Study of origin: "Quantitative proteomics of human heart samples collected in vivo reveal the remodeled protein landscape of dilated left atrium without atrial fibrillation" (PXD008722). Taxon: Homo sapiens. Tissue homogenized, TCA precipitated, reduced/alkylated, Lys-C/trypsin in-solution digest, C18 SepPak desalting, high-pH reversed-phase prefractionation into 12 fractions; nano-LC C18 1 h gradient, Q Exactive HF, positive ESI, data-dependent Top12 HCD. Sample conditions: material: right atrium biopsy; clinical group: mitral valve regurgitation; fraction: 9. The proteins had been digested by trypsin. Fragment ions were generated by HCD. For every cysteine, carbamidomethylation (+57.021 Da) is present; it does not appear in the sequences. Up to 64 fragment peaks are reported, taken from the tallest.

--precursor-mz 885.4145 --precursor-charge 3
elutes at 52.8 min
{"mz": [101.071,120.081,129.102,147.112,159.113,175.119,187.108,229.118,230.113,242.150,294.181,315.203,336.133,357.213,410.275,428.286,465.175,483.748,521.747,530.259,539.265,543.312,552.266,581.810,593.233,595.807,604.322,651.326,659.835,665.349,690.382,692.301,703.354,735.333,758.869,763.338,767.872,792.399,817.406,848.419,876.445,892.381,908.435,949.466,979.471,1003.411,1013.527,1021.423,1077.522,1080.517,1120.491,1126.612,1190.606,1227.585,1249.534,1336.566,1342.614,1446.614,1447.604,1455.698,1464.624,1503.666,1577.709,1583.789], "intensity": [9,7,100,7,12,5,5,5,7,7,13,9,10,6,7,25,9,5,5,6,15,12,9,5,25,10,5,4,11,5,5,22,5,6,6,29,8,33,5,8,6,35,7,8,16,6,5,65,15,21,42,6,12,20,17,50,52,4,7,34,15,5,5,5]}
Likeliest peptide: KKM[Oxidation]ESDLTQLQSEVEEAVQ[Deamidated]ECR (good, 90%)
Modifications: oxidation on M3 and deamidation on Q19; Formula: C107H180N30O44S2; Calculated mass: 2653.2211 Da; Error: +0.2 ppm; Bonds covered: 15 of 21; Protein match: Myosin-6 (MYH6, P13533)
Interpreted peaks: 175.119 (y1), 593.233 (y4), 692.301 (y5), 763.338 (y6), 892.381 (y7), 1021.423 (y8), 1120.491 (y9), 1249.534 (y10), 1336.566 (y11), 1464.624 (y12), 1577.709 (y13), 129.102 (b2(2+)), 735.333 (b6), 848.419 (b7), 949.466 (b8), 1077.522 (b9), 539.265 (b9(2+)), 1190.606 (b10), 595.807 (b10(2+)), 659.835 (b11(2+)), 703.354 (b12(2+)), 767.872 (b13(2+)), 817.406 (b14(2+)), 1003.411 (y8-H2O), 1446.614 (y12-H2O), 1447.604 (y12-NH3), 1013.527 (b9-CH4SO), 530.259 (b9-H2O(2+)), 1126.612 (b10-CH4SO), 651.326 (b11-NH3(2+)), 758.869 (b13-H2O(2+)), 229.118 (DL internal), 230.113 (TQ internal), 242.150 (QL internal), 101.071 (Q immonium)